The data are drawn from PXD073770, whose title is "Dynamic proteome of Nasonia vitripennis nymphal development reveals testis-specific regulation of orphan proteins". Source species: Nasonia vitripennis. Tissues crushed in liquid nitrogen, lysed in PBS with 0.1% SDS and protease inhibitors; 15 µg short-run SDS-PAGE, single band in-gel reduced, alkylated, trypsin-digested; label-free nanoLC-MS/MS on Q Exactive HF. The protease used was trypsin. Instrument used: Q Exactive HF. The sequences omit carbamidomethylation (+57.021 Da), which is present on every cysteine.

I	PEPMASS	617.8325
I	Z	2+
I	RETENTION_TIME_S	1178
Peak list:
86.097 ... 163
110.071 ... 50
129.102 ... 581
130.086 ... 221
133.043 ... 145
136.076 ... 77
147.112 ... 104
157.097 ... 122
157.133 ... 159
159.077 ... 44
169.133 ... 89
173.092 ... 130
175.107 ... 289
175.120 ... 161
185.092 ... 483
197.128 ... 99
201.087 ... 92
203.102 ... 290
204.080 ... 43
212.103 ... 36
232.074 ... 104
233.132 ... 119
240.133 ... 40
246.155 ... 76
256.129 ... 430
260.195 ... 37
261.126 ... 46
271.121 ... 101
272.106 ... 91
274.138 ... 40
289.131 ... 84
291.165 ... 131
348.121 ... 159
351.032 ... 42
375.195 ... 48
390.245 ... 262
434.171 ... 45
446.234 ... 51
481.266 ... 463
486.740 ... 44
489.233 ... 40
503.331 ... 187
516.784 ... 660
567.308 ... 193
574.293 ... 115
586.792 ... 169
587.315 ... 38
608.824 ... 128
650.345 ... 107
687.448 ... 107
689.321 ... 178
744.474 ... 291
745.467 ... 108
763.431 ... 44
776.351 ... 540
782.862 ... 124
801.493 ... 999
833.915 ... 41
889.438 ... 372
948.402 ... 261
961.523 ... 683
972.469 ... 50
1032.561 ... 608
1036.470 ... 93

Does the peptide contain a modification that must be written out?
No modification to report.

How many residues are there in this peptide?
It contains 12 residues.

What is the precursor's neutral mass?
By the relation M = (m/z − 1.00728) × 2, M is 1233.650 Da.

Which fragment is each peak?
y1 +R 175.120, y3 +SK 390.245, y4 +I 503.331, y6 +AL 687.448, y7 +G 744.474, y8 +G 801.493, y9 +C 961.523, y9++ 481.266, y10 +A 1032.561, y10++ 516.784, y11++ +T 567.308, b2 +TT 203.102, b3 +A 274.138, b4 +C 434.171, b2-H2O 185.092, b3-H2O 256.129, a2 175.107, parent-H2O++ 608.824, int(TA) 173.092, int(AC-CO) 204.080, int(AC) 232.074, immonium L/I 86.097, immonium C(cam) 133.043

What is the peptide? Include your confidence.
TTACGGALISKR (firm)
Probable co-eluting peptide: AEM[+15.9949]LSDQAEAR [z=2] - b2 201.087, y2 246.155, b3 348.121, y4 446.234, y5 574.293, y6 689.321, y7 776.351, y8 889.438, y9 1036.470